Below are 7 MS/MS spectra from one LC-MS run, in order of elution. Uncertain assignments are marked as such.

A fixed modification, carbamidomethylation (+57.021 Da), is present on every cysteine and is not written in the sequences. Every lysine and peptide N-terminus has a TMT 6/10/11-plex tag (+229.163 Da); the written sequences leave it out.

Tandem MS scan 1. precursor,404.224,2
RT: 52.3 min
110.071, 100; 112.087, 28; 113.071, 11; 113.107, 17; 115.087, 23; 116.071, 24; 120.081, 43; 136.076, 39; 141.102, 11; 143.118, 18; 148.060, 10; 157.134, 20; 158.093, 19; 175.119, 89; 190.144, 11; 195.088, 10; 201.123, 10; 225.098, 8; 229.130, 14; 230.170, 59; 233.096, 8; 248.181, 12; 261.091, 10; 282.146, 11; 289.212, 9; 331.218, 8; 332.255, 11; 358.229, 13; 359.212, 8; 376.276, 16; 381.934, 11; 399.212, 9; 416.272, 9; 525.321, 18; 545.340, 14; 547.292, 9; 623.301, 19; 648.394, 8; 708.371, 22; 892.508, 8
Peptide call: no peptide assigned

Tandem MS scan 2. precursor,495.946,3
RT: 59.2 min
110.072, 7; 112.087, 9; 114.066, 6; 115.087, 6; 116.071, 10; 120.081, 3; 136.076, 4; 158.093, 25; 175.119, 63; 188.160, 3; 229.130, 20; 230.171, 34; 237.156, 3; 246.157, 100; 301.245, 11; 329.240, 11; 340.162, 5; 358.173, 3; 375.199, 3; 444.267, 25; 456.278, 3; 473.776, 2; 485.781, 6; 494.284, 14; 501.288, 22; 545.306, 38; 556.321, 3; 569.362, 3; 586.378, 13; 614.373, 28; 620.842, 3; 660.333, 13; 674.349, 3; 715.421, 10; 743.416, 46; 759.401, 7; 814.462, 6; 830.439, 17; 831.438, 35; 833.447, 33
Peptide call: SRLPEGIEEAR
Posterior probability: 95%
Intensity explained: 42%; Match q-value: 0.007
Assigned peaks:
  112.087 R-NH3 immonium
  158.093 y1-NH3
  175.119 y1
  229.130 y2-NH3
  230.171 tag ion
  237.156 b2++
  246.157 y2
  358.173 y3-NH3
  375.199 y3
  456.278 b2-NH3
  556.321 b8++
  569.362 b3-NH3
  620.842 b9++
  674.349 y6
Probable co-eluting peptide: VDGLEAR, 2+, precursor 494.79. Ions: b2 444.267, b3 501.288, y5 545.306, b4 614.373, y6 660.333, b5 743.416, b6 814.462

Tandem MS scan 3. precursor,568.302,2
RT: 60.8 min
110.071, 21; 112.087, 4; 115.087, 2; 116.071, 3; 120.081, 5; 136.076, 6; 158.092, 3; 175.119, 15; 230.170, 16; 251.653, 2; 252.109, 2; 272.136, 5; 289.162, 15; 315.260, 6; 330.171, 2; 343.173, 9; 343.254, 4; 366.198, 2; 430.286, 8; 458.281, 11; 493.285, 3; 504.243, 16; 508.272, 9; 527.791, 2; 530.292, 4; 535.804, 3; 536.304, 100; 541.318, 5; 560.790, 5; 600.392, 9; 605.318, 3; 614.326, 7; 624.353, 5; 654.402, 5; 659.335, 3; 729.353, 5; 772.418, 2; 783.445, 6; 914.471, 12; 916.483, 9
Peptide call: IDM[+15.9949]IENR
Posterior probability: 99%
Intensity explained: 61%; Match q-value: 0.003
Assigned peaks:
  112.087 R-NH3 immonium
  158.092 y1-NH3
  175.119 y1
  230.170 tag ion
  272.136 y2-NH3
  289.162 y2
  315.260 a1
  343.254 b1
  430.286 a2
  458.281 b2
  536.304 precursor-CH4SO++
  541.318 b3-CH4SO
  605.318 b3
  614.326 y5-CH4SO
  654.402 b4-CH4SO
  729.353 y6-CH4SO
  783.445 b5-CH4SO

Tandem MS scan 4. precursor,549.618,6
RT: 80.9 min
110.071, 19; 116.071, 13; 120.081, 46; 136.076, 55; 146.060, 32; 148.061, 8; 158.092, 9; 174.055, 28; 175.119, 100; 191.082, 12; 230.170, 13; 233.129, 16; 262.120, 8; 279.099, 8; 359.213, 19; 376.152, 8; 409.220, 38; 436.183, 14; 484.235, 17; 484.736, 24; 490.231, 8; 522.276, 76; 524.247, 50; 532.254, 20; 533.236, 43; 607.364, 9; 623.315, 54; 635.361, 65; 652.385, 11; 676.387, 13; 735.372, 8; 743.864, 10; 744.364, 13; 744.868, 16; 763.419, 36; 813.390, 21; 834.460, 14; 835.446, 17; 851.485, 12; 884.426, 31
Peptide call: not identified

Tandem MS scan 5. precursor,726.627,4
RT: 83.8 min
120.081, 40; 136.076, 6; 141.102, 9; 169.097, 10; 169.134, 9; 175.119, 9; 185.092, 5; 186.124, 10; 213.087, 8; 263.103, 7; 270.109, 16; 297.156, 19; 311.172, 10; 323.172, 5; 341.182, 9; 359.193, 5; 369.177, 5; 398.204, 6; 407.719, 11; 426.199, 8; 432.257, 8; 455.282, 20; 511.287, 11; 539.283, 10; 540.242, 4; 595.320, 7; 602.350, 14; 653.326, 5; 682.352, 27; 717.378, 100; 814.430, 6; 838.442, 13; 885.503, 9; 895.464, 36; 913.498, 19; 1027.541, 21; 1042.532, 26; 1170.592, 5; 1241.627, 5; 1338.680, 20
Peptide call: GPAFDPVNPDGVGLPAQFGGVSYGTVR
Posterior probability: 99%
Intensity explained: 87%; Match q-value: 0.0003
Assigned peaks:
  120.081 F immonium
  136.076 Y immonium
  141.102 PA-CO internal
  169.097 PA internal
  175.119 y1
  185.092 DP-CO internal
  213.087 DP internal
  263.103 FD internal
  270.109 PDG internal
  297.156 PAQ internal
  311.172 PVN internal
  369.177 PDGV internal
  426.199 DPVN internal
  432.257 y4
  455.282 b3
  539.283 PDGVGL internal
  595.320 y5
  602.350 b4
  682.352 y6
  717.378 b5
  814.430 b6
  838.442 y8
  885.503 a7
  895.464 y9
  913.498 b7
  1027.541 b8
  1042.532 y10
  1170.592 y11
  1241.627 y12
  1338.680 y13

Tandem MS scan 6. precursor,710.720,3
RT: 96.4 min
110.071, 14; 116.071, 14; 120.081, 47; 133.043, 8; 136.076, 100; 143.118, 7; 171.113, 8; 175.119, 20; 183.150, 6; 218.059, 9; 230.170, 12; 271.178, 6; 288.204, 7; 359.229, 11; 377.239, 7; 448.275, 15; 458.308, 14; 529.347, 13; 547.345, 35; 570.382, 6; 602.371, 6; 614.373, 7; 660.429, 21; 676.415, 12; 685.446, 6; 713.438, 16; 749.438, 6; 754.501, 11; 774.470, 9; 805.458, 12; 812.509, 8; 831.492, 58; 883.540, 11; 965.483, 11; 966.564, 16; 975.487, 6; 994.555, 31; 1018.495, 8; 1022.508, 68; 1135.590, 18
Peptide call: unidentified

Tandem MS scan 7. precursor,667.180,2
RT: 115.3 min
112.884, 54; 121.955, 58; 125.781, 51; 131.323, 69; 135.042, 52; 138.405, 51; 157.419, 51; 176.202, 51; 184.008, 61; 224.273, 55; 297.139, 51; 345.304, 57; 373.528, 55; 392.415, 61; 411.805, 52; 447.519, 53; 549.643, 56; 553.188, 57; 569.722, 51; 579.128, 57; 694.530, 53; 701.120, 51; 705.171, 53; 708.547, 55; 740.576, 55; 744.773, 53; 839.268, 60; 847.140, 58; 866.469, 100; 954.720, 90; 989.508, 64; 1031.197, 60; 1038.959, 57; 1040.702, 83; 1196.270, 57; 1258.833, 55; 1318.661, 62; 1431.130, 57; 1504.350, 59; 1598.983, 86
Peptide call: none found

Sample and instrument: Taxonomy: Synechococcus elongatus PCC 7942 = FACHB-805. The proteins underwent trypsin digestion. How were the spectra acquired? On Orbitrap Fusion Lumos, using HCD.